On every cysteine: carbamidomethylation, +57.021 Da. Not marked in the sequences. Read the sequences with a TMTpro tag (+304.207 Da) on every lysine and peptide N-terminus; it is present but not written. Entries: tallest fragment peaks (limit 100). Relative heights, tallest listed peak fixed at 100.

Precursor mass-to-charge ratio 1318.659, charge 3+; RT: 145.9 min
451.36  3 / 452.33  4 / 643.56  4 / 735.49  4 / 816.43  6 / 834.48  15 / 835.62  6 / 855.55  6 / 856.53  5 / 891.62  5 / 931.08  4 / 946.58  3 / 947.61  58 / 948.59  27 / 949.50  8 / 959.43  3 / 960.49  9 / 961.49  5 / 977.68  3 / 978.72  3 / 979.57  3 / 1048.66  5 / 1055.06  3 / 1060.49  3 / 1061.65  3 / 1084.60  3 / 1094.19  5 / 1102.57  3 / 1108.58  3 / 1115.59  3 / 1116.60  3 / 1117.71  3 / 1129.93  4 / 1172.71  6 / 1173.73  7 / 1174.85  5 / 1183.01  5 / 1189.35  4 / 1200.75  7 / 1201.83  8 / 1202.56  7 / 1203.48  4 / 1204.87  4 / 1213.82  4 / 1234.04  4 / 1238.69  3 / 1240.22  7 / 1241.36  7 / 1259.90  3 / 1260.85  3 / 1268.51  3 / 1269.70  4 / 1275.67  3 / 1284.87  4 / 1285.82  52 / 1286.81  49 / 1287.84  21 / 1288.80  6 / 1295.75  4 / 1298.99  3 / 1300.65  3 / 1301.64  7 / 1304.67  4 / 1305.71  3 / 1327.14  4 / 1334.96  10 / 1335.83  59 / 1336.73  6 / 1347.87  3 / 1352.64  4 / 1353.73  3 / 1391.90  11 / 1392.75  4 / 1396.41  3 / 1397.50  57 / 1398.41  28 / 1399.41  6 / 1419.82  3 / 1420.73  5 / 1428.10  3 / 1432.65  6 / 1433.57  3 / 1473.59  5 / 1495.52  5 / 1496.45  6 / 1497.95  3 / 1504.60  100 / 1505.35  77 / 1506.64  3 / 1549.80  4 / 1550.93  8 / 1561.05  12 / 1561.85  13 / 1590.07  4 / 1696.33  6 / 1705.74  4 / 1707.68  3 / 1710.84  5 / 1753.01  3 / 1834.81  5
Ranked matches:
- DITTVIPQIPPDNANIIECIDNSGVYTN[Deamidated]EYGGR, likely, 70%
- DITTVIPQIPPDNANIIECIDN[Deamidated]SGVYTNEYGGR, unlikely, 15%
Source protein: Desmoglein-1 (DSG1, Q02413)
Location: 608-640
Taxon: Homo sapiens
Observed mass: 3952.955 Da
Peak assignments, taking the likeliest candidate: 1504.60 -> y27 2+, 947.61 -> b6, 1285.82 -> b9, 948.59 -> b6 isotope, 834.48 -> b5, 1561.05 -> y28 2+, 1391.90 -> y25 2+, 1334.96 -> y24 2+, 960.49 -> y8, 835.62 -> b5 isotope, 1432.65 -> y13, 1172.71 -> b8, 1834.81 -> y16, 961.49 -> y8 isotope, 452.33 -> y4, 1705.74 -> y15, 735.49 -> b4, 1116.60 -> y10, 1433.57 -> y13 isotope

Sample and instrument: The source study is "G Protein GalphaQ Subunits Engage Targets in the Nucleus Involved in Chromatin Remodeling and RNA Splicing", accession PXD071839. Sample: Homo sapiens. Recorded for this sample: strain: HEK293A; material: cells; extract: streptavidin pulldown of biotinylated proteins; multiplexed conditions: Galphaq(Q209L)-TurboID, Galphaq(wild type)-TurboID, TurboID-CaaX control. Digest: trypsin. The measurements used Orbitrap Fusion as the mass spectrometer and CID for fragmentation. Fragments were measured at unit resolution, so match them within 0.5 m/z.